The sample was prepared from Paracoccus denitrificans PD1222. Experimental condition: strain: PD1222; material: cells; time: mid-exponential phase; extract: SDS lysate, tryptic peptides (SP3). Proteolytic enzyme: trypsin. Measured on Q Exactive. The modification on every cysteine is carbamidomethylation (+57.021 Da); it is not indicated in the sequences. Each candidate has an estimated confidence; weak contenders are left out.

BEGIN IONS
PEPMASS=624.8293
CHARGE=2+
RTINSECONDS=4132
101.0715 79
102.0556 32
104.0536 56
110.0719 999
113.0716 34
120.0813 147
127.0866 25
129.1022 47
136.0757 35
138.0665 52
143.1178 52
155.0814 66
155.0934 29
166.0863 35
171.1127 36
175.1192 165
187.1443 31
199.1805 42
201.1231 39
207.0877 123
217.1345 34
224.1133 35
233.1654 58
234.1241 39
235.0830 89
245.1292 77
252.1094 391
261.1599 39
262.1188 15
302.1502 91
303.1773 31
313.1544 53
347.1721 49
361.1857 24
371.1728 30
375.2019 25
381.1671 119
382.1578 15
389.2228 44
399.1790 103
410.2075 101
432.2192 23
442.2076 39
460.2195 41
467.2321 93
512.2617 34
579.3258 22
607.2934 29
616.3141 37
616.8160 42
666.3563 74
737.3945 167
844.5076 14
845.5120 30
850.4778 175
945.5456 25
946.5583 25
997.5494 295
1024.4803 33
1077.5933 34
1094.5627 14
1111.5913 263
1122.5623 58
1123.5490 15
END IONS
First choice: HNFLASFASVR
Match confidence: firm
Not ruled out: none
Formula: C57H85N17O15
Calculated monoisotopic mass: 1247.6411 Da
Mass error: +2.4 ppm
Matched intensity: 65%
Backbone bonds with an ion: 7 of 10
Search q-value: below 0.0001
Protein: DNA mismatch repair protein MutS (mutS, A1B095)
Residues: 130-140
Species: Paracoccus denitrificans
Stretches of unproven order: F7-V10
Peak labels: 175.1192 -> y1, 579.3258 -> y5, 666.3563 -> y6, 737.3945 -> y7, 850.4778 -> y8, 997.5494 -> y9, 1111.5913 -> y10, 252.1094 -> b2, 399.1790 -> b3, 512.2617 -> b4, 1094.5627 -> y10-NH3, 235.0830 -> b2-NH3, 381.1671 -> b3-H2O, 224.1133 -> a2, 616.3141 -> p-NH3++, 233.1654 -> internal FL-CO, 234.1241 -> internal NF-CO, 261.1599 -> internal FL, 262.1188 -> internal NF, 375.2019 -> internal NFL, 110.0719 -> immonium H, 120.0813 -> immonium F, 616.8160 -> p-NH3++ isotope